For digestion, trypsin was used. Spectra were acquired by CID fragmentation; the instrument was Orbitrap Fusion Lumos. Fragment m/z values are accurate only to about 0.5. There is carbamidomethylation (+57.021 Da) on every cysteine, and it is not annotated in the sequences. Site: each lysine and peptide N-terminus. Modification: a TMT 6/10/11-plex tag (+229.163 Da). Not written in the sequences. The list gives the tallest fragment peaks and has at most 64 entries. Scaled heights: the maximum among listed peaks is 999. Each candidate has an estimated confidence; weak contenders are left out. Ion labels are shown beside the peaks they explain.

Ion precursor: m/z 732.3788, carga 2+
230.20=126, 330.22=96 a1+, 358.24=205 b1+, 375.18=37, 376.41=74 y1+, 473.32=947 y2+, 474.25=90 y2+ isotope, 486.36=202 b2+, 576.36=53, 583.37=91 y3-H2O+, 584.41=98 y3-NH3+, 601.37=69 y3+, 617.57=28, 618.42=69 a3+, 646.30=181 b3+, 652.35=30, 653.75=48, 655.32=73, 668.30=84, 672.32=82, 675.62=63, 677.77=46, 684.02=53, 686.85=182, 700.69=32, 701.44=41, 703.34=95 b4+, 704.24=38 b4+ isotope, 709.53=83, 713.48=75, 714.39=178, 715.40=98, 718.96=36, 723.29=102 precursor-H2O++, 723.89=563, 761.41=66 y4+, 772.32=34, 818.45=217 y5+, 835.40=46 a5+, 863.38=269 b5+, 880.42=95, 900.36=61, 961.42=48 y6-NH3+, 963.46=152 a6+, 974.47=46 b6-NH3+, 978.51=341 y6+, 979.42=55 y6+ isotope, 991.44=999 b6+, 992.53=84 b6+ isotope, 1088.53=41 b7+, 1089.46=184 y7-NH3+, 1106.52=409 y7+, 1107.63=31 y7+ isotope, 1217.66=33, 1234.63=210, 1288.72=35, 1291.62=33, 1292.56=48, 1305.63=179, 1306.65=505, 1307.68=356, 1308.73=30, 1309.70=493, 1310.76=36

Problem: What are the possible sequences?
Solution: QQCGCQPK
Confidence: 0.99
Other candidates: -

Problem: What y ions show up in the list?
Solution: y1, y2, y3, y4, y5, y6 and y7.

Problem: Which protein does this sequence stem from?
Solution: Diacylglycerol kinase epsilon (DGKE, P52429), residues 143 to 150.

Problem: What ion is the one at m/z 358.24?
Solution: That's b1+ at m/z 358.24, in other words the first residue (Q), charge 1+.